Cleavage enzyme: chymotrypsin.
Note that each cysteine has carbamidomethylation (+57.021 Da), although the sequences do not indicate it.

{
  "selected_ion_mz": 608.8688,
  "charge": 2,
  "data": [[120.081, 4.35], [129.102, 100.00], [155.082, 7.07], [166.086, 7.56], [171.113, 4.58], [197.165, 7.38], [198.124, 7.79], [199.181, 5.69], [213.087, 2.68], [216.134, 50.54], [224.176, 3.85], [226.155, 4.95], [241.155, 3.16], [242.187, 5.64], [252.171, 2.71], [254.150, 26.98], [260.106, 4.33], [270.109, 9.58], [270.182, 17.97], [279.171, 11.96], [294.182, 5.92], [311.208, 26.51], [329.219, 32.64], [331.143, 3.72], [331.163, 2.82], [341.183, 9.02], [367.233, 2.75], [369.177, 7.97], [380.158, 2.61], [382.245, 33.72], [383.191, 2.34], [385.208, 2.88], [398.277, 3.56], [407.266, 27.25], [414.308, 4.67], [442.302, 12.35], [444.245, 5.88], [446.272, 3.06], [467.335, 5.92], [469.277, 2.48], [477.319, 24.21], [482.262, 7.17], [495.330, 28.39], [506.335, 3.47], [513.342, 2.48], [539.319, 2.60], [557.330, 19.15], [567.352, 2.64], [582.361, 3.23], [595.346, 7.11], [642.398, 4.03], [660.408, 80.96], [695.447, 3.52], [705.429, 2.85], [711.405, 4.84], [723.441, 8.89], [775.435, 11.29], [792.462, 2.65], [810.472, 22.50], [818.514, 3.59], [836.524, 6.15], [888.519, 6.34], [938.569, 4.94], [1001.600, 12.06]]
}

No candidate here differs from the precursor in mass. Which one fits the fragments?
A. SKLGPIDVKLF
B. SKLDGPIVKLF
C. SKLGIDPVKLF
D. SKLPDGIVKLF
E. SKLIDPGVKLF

Option E. The counts of b and y ions that match are 11 for A, 12 for B, 11 for C, 11 for D and 15 for E.

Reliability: 0.99
Ion assignments: y6+ = 660.408; b2+ = 216.134; int. PGVK = 382.245; b3+ = 329.219; int. PGVKL = 495.330; y3+ = 407.266; int. PGV = 254.150; b3-H2O+ = 311.208; b8+ = 810.472; b5+ = 557.330; b4+ = 442.302; y9+ = 1001.600; y2+ = 279.171; y7+ = 775.435; int. DPG = 270.109; int. DPGV = 369.177; b2-H2O+ = 198.124; y1+ = 166.086; int. PG = 155.082; y8+ = 888.519; int. KL = 242.187; b9+ = 938.569; b7+ = 711.405; a4+ = 414.308; imm(F) = 120.081; int. GVKL = 398.277; y4+ = 506.335; int. DP = 213.087; b8-H2O+ = 792.462; b5-H2O+ = 539.319; int. IDPG = 383.191